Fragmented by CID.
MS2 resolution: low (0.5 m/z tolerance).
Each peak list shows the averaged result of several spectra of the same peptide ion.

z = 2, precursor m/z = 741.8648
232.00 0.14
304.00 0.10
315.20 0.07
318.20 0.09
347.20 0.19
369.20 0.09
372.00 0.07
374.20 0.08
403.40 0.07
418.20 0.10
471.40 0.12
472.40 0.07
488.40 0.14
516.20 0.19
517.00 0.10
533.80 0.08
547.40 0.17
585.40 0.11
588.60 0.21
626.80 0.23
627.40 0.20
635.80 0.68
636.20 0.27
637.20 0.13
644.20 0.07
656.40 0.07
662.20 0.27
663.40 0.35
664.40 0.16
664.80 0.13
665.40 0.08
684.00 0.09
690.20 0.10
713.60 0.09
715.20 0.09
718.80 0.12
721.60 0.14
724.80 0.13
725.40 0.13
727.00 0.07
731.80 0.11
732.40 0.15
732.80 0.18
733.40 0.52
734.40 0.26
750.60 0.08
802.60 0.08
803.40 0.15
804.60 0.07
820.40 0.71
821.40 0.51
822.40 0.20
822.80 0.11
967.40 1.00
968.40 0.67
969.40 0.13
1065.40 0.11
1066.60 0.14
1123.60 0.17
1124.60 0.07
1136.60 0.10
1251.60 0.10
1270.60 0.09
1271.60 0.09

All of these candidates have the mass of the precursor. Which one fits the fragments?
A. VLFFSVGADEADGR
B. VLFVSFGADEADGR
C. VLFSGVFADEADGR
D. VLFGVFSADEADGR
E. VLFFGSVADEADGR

Chosen: D (VLFGVFSADEADGR). In terms of matched b and y ions, the counts are 15 for A, 14 for B, 14 for C, 20 for D and 15 for E.

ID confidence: 0.99
Labelled peaks:
y9 967.40
y8 820.40
y12²⁺ 635.80
y9+i 968.40
b6 663.40
y6 662.20
b5 516.20
y3 347.20
p-H2O²⁺ 732.80
y11 1123.60
y5 547.40
b6+i 664.40
b7-H2O 732.40
b8-H2O or y8-NH3 803.40
y2 232.00
y10 1066.60
a5 488.40
b10 1065.40
b11 1136.60
y4 418.20
b12 1251.60
y12 1270.60
y8-H2O 802.60
b7 750.60
y10²⁺ 533.80
y6-H2O 644.20
y11+i 1124.60